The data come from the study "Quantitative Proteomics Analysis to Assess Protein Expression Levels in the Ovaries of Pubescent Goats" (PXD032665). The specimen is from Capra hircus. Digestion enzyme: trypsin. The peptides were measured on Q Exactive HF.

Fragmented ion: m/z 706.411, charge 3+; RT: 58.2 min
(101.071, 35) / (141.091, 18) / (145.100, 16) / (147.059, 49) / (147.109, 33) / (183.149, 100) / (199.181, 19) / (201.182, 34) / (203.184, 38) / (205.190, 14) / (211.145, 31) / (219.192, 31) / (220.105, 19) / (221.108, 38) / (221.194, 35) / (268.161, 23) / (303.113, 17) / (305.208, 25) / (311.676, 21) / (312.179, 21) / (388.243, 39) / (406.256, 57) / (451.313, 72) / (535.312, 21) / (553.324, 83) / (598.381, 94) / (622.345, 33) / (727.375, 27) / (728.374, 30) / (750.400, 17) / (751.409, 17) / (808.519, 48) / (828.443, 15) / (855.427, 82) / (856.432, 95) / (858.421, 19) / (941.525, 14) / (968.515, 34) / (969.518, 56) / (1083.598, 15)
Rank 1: [iTRAQ8plex]-TFC[Propionamide]QLILDPIFK[iTRAQ8plex] (0.90)
Mods: an iTRAQ 8-plex tag on the N-terminus, propionamide on C3 and an iTRAQ 8-plex tag on K12
Theoretical neutral mass: 2116.2216 Da
Explained intensity: 39%
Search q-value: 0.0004
Order not fixed by the main ion series: I6-D8, P9-I10
Ions assigned:
(101.071, 35) <imm. Q> / (141.091, 18) <?> / (145.100, 16) <?> / (147.059, 49) <?> / (147.109, 33) <?> / (183.149, 100) <?> / (199.181, 19) <?> / (201.182, 34) <?> / (203.184, 38) <?> / (205.190, 14) <?> / (211.145, 31) <?> / (219.192, 31) <?> / (220.105, 19) <?> / (221.108, 38) <?> / (221.194, 35) <?> / (268.161, 23) <?> / (303.113, 17) <?> / (305.208, 25) <tag ion> / (311.676, 21) <?> / (312.179, 21) <?> / (388.243, 39) <?> / (406.256, 57) <b1> / (451.313, 72) <y1> / (535.312, 21) <b2-H2O> / (553.324, 83) <b2> / (598.381, 94) <y2> / (622.345, 33) <?> / (727.375, 27) <b3> / (728.374, 30) <?> / (750.400, 17) <?> / (751.409, 17) <?> / (808.519, 48) <y4> / (828.443, 15) <?> / (855.427, 82) <b4> / (856.432, 95) <?> / (858.421, 19) <?> / (941.525, 14) <?> / (968.515, 34) <b5> / (969.518, 56) <?> / (1083.598, 15) <?>